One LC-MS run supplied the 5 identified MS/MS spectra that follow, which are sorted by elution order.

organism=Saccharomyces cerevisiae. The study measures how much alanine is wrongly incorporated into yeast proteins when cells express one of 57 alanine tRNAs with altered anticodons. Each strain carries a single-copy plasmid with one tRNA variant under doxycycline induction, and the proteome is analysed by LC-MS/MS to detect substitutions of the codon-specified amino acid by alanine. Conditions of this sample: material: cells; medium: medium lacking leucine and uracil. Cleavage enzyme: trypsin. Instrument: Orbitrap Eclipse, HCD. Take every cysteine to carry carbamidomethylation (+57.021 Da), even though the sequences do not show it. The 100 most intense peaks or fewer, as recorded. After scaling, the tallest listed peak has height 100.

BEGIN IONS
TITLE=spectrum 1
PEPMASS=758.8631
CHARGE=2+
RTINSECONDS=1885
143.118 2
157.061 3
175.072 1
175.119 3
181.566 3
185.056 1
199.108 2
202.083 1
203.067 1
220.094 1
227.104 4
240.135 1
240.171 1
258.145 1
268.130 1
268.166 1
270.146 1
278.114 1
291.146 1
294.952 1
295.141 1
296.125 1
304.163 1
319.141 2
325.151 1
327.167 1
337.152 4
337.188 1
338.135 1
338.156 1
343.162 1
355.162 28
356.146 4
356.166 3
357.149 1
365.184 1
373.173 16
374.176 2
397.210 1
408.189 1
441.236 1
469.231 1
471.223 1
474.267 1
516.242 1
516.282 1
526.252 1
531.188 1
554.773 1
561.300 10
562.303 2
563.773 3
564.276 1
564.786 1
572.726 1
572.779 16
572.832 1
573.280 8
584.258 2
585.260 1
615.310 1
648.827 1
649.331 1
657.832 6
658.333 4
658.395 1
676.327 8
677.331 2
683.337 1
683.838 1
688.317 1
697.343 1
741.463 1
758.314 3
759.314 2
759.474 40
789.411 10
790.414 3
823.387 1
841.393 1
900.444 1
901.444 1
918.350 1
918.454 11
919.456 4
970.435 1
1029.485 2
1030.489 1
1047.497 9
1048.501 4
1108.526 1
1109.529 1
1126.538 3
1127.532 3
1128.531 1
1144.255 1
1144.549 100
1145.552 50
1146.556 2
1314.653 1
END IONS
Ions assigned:
- y1, 175.119
- y2, 304.163
- y3, 474.267
- y4, 561.300
- y5, 676.327
- y6, 789.411
- y7, 918.454
- y8, 1047.497
- y9, 1144.549
- y9++, 572.779
- y10, 1314.653
- y10++, 657.832
- b2, 203.067
- b3, 373.173
- b7, 841.393
- y7-H2O, 900.444
- y8-H2O, 1029.485
- y9-H2O, 1126.538
- y9-H2O++, 563.773
- y10-H2O++, 648.827
- b2-H2O, 185.056
- b3-H2O, 355.162
- b3-NH3, 356.146
- b7-H2O, 823.387
- a2, 175.072
- int PE-CO, 199.108
- int PE, 227.104
- int SK[Acetyl]-H2O, 240.135
- int K[Acetyl]P-CO, 240.171
- int SK[Acetyl], 258.145
- int K[Acetyl]P, 268.166
- int K[Acetyl]PE, 397.210
- int PEEL, 469.231
- int K[Acetyl]PEE, 526.252
- int PEELD, 584.258
- K(ac) immonium, 143.118
- b3-H2O isotope, 356.166
- b3-NH3 isotope, 357.149
- b3 isotope, 374.176
- y4 isotope, 562.303
- y9-H2O++ isotope, 564.276
- y9++ isotope, 573.280
- int PEELD isotope, 585.260
- y10-H2O++ isotope, 649.331
- y10++ isotope, 658.333
- y5 isotope, 677.331
- y6 isotope, 790.414
- y7-H2O isotope, 901.444
- y7 isotope, 919.456
- y8-H2O isotope, 1030.489
- y8 isotope, 1048.501
- y9-H2O isotope, 1127.532
- y9-H2O 2nd isotope, 1128.531
- y9 isotope, 1145.552
- y9 2nd isotope, 1146.556
Proposed peptide: DSK[Acetyl]PEELDSK[Acetyl]ER
Certainty: very likely
Elemental formula: C62H101N17O27 | Precursor error: +4.2 ppm | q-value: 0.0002 | Order taken from the database: D1-S2

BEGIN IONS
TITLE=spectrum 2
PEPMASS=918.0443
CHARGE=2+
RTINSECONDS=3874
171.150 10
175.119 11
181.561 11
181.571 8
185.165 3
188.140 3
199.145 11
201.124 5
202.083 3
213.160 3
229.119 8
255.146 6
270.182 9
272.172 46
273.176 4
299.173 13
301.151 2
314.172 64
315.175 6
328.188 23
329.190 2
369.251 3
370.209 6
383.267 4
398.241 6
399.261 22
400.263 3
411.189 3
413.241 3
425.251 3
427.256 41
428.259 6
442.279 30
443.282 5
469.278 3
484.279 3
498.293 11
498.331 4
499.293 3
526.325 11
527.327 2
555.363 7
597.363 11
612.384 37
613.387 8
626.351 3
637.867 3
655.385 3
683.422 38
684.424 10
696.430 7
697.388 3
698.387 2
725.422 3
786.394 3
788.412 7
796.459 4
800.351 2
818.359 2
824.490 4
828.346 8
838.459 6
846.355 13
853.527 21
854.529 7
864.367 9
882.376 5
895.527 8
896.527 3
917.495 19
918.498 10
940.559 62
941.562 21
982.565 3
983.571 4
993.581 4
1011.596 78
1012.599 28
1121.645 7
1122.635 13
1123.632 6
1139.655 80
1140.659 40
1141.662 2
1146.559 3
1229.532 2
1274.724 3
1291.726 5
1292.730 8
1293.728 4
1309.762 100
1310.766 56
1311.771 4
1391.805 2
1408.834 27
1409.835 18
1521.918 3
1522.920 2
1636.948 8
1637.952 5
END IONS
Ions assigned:
- y1, 175.119
- y2, 272.172
- y3, 442.279
- y4, 555.363
- y5, 612.384
- y6, 683.422
- y7, 853.527
- y8, 940.559
- y9, 1011.596
- y10, 1139.655
- y11, 1309.762
- y11++, 655.385
- y12, 1408.834
- y13, 1521.918
- y14, 1636.948
- b2, 199.145
- b3, 314.172
- b4, 427.256
- b5, 526.325
- b6, 696.430
- b7, 824.490
- b8, 895.527
- b9, 982.565
- y2-NH3, 255.146
- y3-NH3, 425.251
- y9-H2O, 993.581
- y10-H2O, 1121.645
- y10-NH3, 1122.635
- y11-NH3, 1292.730
- y12-NH3, 1391.805
- a2, 171.150
- a4, 399.261
- a5, 498.331
- int LV-CO, 185.165
- int DL-CO, 201.124
- int LV, 213.160
- int DL, 229.119
- int VK[Acetyl], 270.182
- int K[Acetyl]Q, 299.173
- int VDL, 328.188
- int K[Acetyl]QA, 370.209
- int LVK[Acetyl], 383.267
- int VK[Acetyl]Q, 398.241
- int VK[Acetyl]QA, 469.278
- int DLVK[Acetyl], 498.293
- y2 isotope, 273.176
- b3 isotope, 315.175
- int VDL isotope, 329.190
- a4 isotope, 400.263
- b4 isotope, 428.259
- y3 isotope, 443.282
- int DLVK[Acetyl] isotope, 499.293
- b5 isotope, 527.327
- y5 isotope, 613.387
- y6 isotope, 684.424
- y7 isotope, 854.529
- b8 isotope, 896.527
- y8 isotope, 941.562
- b9 isotope, 983.571
- y9 isotope, 1012.599
- y10-NH3 isotope, 1123.632
- y10 isotope, 1140.659
- y10 2nd isotope, 1141.662
- y11-NH3 isotope, 1293.728
- y11 isotope, 1310.766
- y11 2nd isotope, 1311.771
- y12 isotope, 1409.835
- y13 isotope, 1522.920
- y14 isotope, 1637.952
Proposed peptide: VVDLVK[Acetyl]QASK[Acetyl]AGLK[Acetyl]PR
Certainty: very likely
Elemental formula: C82H143N23O24 | Precursor error: +3.5 ppm | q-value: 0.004 | Order taken from the database: none

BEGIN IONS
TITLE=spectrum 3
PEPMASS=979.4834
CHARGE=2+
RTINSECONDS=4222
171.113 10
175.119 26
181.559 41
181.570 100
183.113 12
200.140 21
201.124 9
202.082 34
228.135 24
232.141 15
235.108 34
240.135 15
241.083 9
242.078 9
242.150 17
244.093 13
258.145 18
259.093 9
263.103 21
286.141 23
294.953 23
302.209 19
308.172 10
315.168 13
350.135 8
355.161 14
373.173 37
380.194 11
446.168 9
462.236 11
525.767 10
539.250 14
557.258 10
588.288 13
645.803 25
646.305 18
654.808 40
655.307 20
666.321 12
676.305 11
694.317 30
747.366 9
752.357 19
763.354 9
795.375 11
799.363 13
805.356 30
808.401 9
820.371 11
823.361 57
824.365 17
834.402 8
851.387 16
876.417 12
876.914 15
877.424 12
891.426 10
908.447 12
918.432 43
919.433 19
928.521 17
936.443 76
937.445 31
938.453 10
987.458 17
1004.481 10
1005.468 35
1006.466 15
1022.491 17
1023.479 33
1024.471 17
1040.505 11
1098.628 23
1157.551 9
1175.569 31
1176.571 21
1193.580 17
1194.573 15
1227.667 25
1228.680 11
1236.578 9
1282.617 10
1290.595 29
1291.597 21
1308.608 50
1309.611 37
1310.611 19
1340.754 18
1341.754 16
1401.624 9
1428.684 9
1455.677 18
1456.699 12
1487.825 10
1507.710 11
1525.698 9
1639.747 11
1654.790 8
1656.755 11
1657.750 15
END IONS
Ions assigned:
- y3, 302.209
- b2, 259.093
- b4, 557.258
- b5, 694.317
- b6, 823.361
- b7, 936.443
- b8, 1023.479
- b9, 1193.580
- b10, 1308.608
- b10++, 654.808
- b11, 1455.677
- b13, 1656.755
- y2-H2O, 171.113
- y7-H2O, 747.366
- b2-H2O, 241.083
- b4-H2O, 539.250
- b5-H2O, 676.305
- b6-H2O, 805.356
- b7-H2O, 918.432
- b8-H2O, 1005.468
- b9-H2O, 1175.569
- b9-H2O++, 588.288
- b10-H2O, 1290.595
- b10-H2O++, 645.803
- b13-NH3++, 820.371
- b14-H2O++, 876.417
- b14-NH3++, 876.914
- a5, 666.321
- a7, 908.447
- int SNL, 315.168
- int DFS, 350.135
- int SK[Acetyl]D-H2O, 355.161
- int SK[Acetyl]D, 373.173
- int HEL, 380.194
- int FSNL, 462.236
- b10-H2O++ isotope, 646.305
- b10++ isotope, 655.307
- b6 isotope, 824.365
- b7-H2O isotope, 919.433
- b7 isotope, 937.445
- b7 2nd isotope, 938.453
- b8-H2O isotope, 1006.466
- b9-H2O isotope, 1176.571
- b9 isotope, 1194.573
- b10-H2O isotope, 1291.597
- b10 isotope, 1309.611
- b10 2nd isotope, 1310.611
- b13 isotope, 1657.750
Proposed peptide: EEQK[Acetyl]HELSK[Acetyl]DFSNLGI
Certainty: very likely
Elemental formula: C85H132N22O31 | Precursor error: +4.8 ppm | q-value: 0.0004 | Order taken from the database: Q3-K4, S12-N13, L14-I16

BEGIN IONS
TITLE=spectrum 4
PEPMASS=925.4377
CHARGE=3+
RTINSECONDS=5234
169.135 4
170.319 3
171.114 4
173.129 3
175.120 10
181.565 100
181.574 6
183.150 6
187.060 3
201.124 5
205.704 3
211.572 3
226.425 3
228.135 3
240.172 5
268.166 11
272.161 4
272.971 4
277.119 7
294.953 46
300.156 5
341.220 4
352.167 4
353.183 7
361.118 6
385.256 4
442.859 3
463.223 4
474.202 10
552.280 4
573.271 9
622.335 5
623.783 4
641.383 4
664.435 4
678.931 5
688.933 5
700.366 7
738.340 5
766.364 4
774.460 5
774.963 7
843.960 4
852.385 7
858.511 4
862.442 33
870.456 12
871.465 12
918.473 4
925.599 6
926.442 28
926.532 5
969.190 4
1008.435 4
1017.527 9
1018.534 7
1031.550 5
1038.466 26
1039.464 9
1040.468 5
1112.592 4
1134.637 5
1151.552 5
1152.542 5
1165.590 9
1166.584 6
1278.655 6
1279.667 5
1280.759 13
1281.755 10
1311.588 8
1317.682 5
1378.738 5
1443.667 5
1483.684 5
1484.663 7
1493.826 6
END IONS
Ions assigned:
- y1, 175.120
- y4, 552.280
- y6, 738.340
- y7, 852.385
- y8, 1038.466
- y9, 1151.552
- y10, 1311.588
- y12, 1483.684
- b2, 277.119
- b9, 1008.435
- y8 isotope, 1039.464
- y8 2nd isotope, 1040.468
Proposed peptide: EFIN[Deamidated]GM[Oxidation]AEVIK[Acetyl]TACIWNADEFTR
Certainty: very likely
Elemental formula: C122H184N30O40S2 | Precursor error: +6.7 ppm | Order taken from the database: E1-F2, I3-V9, I10-K11, T12-A13, A18-D19, E20-T22

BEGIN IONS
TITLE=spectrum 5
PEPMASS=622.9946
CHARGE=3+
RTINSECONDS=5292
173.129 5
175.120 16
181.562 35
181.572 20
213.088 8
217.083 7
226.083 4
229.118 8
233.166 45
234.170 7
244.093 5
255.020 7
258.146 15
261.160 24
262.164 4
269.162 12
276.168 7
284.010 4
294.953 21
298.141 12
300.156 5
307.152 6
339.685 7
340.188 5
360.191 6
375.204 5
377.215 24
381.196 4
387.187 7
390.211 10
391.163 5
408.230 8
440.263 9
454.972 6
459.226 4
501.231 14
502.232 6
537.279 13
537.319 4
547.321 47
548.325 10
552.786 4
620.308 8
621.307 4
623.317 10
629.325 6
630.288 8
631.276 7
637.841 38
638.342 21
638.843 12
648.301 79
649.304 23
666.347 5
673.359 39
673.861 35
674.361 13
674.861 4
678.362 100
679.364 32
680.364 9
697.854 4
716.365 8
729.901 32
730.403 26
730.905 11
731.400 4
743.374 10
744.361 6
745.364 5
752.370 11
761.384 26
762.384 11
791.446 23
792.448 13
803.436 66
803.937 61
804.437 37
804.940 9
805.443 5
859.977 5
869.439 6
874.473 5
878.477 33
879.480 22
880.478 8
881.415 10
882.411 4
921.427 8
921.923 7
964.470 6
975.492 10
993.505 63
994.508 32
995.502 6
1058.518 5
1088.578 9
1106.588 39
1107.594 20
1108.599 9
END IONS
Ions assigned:
- y1, 175.120
- y2, 276.168
- y3, 377.215
- y4, 547.321
- y5, 678.362
- y5++, 339.685
- y6, 791.446
- y7, 878.477
- y8, 993.505
- y9, 1106.588
- y13+++, 537.279
- b2, 258.146
- b3, 387.187
- b4, 501.231
- b5, 648.301
- b6, 761.384
- b6++, 381.196
- b7, 874.473
- y3-NH3, 360.191
- y8-H2O, 975.492
- y9-H2O, 1088.578
- b5-H2O, 630.288
- b5-NH3, 631.276
- b6-H2O, 743.374
- b6-NH3, 744.361
- b9-H2O, 1058.518
- a5, 620.308
- int EN-H2O, 226.083
- int LD, 229.118
- int FI-CO, 233.166
- int EN, 244.093
- int FI, 261.160
- int K[Acetyl]E, 300.156
- int NFI, 375.204
- int ENF, 391.163
- int FI-CO isotope, 234.170
- int FI isotope, 262.164
- y5++ isotope, 340.188
- b4 isotope, 502.232
- y4 isotope, 548.325
- a5 isotope, 621.307
- b5 isotope, 649.304
- y5 isotope, 679.364
- y5 2nd isotope, 680.364
- b6-NH3 isotope, 745.364
- b6 isotope, 762.384
- y6 isotope, 792.448
- y7 isotope, 879.480
- y7 2nd isotope, 880.478
- y8 isotope, 994.508
- y9 isotope, 1107.594
- y9 2nd isotope, 1108.599
Proposed peptide: SK[Acetyl]ENFILDSLMK[Acetyl]TTR
Certainty: very likely
Elemental formula: C81H135N21O27S | Precursor error: +3.4 ppm | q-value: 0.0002 | Order taken from the database: S1-K2